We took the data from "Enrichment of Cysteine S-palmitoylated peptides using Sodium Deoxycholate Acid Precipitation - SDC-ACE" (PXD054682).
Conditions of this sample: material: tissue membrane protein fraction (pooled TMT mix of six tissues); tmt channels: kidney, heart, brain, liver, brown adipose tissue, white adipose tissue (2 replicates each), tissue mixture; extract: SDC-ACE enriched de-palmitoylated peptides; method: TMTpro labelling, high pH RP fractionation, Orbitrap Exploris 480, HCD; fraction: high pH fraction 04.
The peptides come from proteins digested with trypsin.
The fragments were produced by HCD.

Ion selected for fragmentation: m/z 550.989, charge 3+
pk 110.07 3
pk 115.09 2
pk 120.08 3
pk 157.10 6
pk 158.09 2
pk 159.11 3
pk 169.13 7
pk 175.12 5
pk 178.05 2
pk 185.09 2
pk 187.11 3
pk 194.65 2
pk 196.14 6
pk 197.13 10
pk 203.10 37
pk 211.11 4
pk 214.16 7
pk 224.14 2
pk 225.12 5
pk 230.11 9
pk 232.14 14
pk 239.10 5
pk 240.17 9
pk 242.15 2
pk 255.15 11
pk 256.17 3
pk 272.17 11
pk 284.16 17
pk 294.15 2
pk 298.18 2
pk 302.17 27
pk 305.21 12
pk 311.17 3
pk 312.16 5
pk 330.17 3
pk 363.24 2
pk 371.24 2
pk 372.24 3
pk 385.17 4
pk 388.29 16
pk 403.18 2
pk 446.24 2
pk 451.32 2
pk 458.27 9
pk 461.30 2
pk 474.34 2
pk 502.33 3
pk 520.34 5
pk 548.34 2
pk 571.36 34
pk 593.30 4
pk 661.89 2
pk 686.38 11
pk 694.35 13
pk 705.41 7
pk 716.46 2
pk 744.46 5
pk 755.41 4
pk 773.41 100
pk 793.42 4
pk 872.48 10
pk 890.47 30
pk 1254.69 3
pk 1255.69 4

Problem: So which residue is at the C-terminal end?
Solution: Arginine (R).

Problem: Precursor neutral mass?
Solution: By the relation M = (m/z − 1.00728) × 3, M is 1649.945 Da.

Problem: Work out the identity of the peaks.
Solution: 175.12 = y1 +R; 232.14 = y2 +G; 446.24 = y4 +VD; 593.30 = y5 +F; 694.35 = y6 +T; 793.42 = y7 +V; 890.47 = y8 +P; 661.89 = y9²⁺ +K(tmtpro); 705.41 = y10²⁺ +S; 242.15 = b2 +QL; 158.09 = y1-NH3; 224.14 = b2-H2O; 225.12 = b2-NH3; 311.17 = b3-H2O; 312.16 = b3-NH3; 744.46 = b4-NH3; 372.24 = b4-H2O²⁺; 214.16 = a2; 298.18 = internal-PVT; 716.46 = internal-SK(tmtpro)PV; 120.08 = immonium F; 305.21 = whole tag

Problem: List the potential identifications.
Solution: QLSK(tmtpro)PVTFVDGR [99%]

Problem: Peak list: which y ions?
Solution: y1, y2, y4, y5, y6, y7, y8, y9 and y10.

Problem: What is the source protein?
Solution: Cytochrome P450 4B1 (Cyp4b1, Q64462, Mus musculus), residues 386 to 397.